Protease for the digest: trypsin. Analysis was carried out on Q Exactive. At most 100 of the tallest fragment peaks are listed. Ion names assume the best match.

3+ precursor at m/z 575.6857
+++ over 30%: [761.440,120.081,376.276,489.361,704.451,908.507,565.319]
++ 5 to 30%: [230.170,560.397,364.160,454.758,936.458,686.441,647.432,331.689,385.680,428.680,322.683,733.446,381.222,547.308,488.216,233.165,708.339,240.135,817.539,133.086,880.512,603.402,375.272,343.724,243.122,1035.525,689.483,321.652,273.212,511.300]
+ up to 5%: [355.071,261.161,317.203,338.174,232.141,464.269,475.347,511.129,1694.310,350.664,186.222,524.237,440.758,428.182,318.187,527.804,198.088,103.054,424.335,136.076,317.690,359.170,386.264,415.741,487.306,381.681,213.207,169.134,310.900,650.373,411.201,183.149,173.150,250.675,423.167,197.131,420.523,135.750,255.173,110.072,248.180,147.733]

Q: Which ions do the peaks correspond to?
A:
761.440,b5
120.081,imm(F)
376.276,y1
489.361,y2
704.451,y5
908.507,b6
565.319,b3
230.170,cleaved tag
560.397,y3
686.441,y5-H2O
647.432,y4
733.446,a5
547.308,b3-H2O
233.165,FL-CO internal
817.539,y6
880.512,a6
343.724,y5-H2O++
261.161,FL internal
317.203,b1
464.269,b2
169.134,PV-CO internal
197.131,PV internal

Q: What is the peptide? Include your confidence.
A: (tmt)-SFTPVFLGSALK(tmt)
Confidence: high